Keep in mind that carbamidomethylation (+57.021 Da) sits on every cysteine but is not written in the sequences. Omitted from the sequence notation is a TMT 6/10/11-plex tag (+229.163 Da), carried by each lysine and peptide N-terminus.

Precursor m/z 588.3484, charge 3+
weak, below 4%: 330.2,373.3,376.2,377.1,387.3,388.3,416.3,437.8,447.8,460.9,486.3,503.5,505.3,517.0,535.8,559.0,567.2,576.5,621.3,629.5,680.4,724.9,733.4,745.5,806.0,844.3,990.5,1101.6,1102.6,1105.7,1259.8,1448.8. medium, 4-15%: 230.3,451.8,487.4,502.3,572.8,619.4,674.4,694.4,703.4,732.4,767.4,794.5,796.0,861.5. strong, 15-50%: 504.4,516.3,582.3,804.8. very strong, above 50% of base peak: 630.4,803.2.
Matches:
1) WKEELDQK, 99%
Modifications: only the fixed ones | Chemical formula: C72[13C]12H134N15[15N]3O22 | Calculated monoisotopic mass: 1762.0234 Da | Precursor error: +0.0 ppm | Explained intensity: 49% | Bonds covered: 7 of 7 | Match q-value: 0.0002 | Protein match: Ras-related protein Rab-32 (PAPYR_10759, A0ABQ8U575) | Stretches of unproven order: none
Assigned peaks: y(1) = 376.2; y(1) iso1 = 377.1; b(2)++ = 387.3; b(1) = 416.3; b(3)++ = 451.8; y(2)-H2O = 486.3; y(2) = 504.4; y(2) iso1 = 505.3; b(4)++ = 516.3; b(5)++ = 572.8; precursor-H2O+++ = 582.3; y(3) = 619.4; b(6)++ = 630.4; y(7)++ = 674.4; b(7)++ = 694.4; y(4) = 732.4; y(4) iso1 = 733.4; y(5) = 861.5; y(6) = 990.5; b(6) = 1259.8

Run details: Species sampled: Paratrimastix pyriformis. Sample details: material: cells; tmt channels: differential centrifugation subcellular fractions (LOPIT). The proteins underwent trypsin digestion. MS instrument: Orbitrap Fusion | fragmentation: CID. Expect fragment mass errors of up to 0.5 m/z.